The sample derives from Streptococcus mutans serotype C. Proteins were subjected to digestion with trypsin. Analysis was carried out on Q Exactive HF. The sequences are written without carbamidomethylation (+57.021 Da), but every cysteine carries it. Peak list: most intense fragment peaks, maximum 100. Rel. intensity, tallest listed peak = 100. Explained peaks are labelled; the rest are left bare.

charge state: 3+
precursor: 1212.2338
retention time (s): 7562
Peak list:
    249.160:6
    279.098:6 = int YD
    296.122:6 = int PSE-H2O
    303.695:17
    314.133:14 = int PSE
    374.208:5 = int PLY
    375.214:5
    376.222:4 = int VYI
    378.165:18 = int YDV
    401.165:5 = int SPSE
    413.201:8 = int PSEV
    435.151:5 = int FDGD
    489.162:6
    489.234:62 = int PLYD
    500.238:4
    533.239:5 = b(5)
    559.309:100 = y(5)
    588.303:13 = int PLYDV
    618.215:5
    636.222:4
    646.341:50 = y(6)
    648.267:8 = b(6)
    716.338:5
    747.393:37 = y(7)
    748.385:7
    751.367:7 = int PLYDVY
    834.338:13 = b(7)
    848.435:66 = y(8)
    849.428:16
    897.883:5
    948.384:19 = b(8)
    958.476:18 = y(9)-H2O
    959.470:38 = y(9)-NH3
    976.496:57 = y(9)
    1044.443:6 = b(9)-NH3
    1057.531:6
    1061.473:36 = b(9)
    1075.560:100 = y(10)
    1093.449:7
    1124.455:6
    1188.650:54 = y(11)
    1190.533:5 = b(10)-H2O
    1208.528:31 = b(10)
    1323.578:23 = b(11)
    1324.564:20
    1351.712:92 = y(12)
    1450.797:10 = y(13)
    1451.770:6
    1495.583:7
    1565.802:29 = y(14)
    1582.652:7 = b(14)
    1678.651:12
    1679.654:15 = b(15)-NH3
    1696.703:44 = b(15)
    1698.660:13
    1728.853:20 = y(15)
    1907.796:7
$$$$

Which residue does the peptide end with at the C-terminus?
Lysine [K].

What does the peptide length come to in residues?
Its length is 32 residues.

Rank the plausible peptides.
KTMGDDWNLFDGDSNPLYDVYIVQTTSPSEVK
Match confidence: 99%

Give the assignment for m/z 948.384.
It is b(8) at m/z 948.384: the first 8 residues (KTMGDDWN), charge 1+.